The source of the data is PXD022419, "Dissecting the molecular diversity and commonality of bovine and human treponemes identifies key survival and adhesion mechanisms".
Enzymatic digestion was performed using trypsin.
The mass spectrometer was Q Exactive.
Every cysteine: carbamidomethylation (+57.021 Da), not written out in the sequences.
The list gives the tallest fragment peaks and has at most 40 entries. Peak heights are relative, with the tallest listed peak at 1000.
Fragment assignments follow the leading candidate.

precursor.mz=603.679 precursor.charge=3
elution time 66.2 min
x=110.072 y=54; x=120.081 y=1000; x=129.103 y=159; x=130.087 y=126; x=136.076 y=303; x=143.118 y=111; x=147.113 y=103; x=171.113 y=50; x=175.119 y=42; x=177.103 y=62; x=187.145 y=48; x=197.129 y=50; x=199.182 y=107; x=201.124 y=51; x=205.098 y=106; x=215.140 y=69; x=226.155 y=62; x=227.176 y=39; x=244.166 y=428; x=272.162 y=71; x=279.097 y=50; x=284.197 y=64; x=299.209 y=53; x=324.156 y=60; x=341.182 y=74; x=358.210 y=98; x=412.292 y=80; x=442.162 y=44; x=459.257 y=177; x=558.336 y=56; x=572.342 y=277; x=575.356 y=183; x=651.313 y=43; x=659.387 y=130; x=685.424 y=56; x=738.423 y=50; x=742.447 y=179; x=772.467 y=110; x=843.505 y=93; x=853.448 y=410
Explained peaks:
147.113	y1 +K
244.166	y2 +P
358.210	y3 +N
459.257	y4 +T
572.342	y5 +L
685.424	y6 +I
742.447	y7 +G
299.209	b3 +KGI
412.292	b4 +L
575.356	b5 +Y
738.423	b6 +Y
853.448	b7 +D
129.103	y1-H2O
130.087	y1-NH3
226.155	y2-H2O
341.182	y3-NH3
558.336	b5-NH3
143.118	int(GI-CO)
171.113	int(GI)
187.145	int(IT-CO)
197.129	int(IT-H2O)
199.182	int(IL-CO)
215.140	int(IT)
227.176	int(IL)
272.162	int(ITG)
279.097	int(YD)
284.197	int(GIL)
442.162	int(YYD)
136.076	Y immonium
Call: KGILYYDITGILTNPK (99%)
Modifications: none
Calculated monoisotopic mass: 1808.0084 Da
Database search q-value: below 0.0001